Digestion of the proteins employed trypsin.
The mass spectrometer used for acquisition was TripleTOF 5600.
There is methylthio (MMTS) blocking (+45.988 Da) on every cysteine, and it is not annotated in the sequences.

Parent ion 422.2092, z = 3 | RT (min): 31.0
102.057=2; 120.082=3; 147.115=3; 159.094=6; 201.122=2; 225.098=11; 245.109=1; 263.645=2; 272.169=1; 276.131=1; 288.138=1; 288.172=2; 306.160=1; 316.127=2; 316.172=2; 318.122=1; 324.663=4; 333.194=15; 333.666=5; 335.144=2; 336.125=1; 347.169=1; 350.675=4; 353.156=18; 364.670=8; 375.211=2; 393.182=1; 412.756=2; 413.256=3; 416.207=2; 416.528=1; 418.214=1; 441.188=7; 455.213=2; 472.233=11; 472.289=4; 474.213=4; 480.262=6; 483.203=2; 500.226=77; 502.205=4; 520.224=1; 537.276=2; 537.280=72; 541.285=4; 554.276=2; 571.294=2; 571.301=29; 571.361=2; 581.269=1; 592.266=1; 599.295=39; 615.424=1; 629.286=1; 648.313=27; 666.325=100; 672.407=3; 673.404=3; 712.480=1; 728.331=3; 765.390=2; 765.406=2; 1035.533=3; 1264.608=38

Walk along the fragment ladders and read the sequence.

The uncharged mass of the precursor at m/z 422.2092 (3+) is 1263.606 Da.

From a start of water plus a proton (19.018), the y ions read from the C-terminal end:
y1 147.115: +128.097 = K
y2 333.194: +186.079 = W
y3 480.262: +147.068 = F
y4 537.280: +57.018 = G
y5 666.325: +129.045 = E
y6 765.390: +99.065 = V
Remainder from the last y ion to MH+: 499.22 = unidentified residues

The b series goes from the N-terminus, and its starting value is a proton (1.007):
b2 225.098: +224.091 = tentatively H + S, order unknown
b3 353.156: +128.058 = Q
b4 500.226: +147.070 = F
b5 599.295: +99.069 = V
b6 728.331: +129.036 = E

That gives <224.091>QFVEGFWK; these steps do not settle the rest.

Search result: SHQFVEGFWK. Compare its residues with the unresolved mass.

224.091 = SH (calculated 224.091)
The peptide's calculated mass is 1263.604 Da.

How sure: very strong
Labelled peaks: y5 666.325 | b4 500.226 | y4 537.280 | b5 599.295 | precursor 1264.608 | a5 571.301 | y5-H2O 648.313 | b3 353.156 | y2 333.194 | a4 472.233 | b2 225.098 | b6^2 364.670 | immonium W 159.094 | y3 480.262 | y5^2 333.666 | y5-H2O^2 324.663 | b6 728.331 | immonium F 120.082 | y1 147.115 | immonium E 102.057 | b4-NH3 483.203 | precursor-H2O^3 416.207 | b3-H2O 335.144 | y6 765.390 | y2-NH3 316.172 | b7^2 393.182 | precursor-NH3^3 416.528 | int. EGFW 520.224 | int. QF 276.131 | b3-NH3 336.125